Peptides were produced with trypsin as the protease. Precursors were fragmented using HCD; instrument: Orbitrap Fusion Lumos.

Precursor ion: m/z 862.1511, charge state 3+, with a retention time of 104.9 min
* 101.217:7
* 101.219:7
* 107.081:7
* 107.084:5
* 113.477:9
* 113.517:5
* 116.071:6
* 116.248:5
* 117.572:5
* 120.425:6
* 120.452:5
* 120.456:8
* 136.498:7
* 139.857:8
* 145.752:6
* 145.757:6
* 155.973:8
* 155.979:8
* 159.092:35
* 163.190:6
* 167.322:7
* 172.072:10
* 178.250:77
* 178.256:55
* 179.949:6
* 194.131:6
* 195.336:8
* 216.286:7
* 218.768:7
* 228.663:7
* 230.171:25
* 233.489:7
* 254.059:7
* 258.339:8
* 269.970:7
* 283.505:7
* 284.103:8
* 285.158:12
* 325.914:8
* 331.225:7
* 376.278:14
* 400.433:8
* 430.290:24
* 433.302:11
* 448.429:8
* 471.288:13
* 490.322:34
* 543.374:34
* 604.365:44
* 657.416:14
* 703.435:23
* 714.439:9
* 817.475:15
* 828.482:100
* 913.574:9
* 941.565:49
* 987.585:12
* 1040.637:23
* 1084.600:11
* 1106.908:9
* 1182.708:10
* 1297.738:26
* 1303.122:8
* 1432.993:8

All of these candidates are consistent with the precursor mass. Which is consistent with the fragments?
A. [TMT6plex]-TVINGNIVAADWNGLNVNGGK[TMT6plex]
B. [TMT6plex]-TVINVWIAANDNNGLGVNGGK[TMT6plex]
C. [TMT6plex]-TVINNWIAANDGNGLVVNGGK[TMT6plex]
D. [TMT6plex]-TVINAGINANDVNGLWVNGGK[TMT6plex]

Option A.

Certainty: very strong
Annotated peaks:
  159.09 immonium W
  172.07 internal NG
  230.17 cleaved tag
  285.16 internal ING
  376.28 y1+
  430.29 b2+
  433.30 y2+
  490.32 y3+
  543.37 b3+
  604.37 y4+
  657.42 b4+
  703.44 y5+
  714.44 b5+
  817.48 y6+
  828.48 b6+
  913.57 a7+
  941.57 b7+
  987.59 y8+
  1040.64 b8+
  1084.60 y9-NH3+
  1182.71 b10+
  1297.74 b11+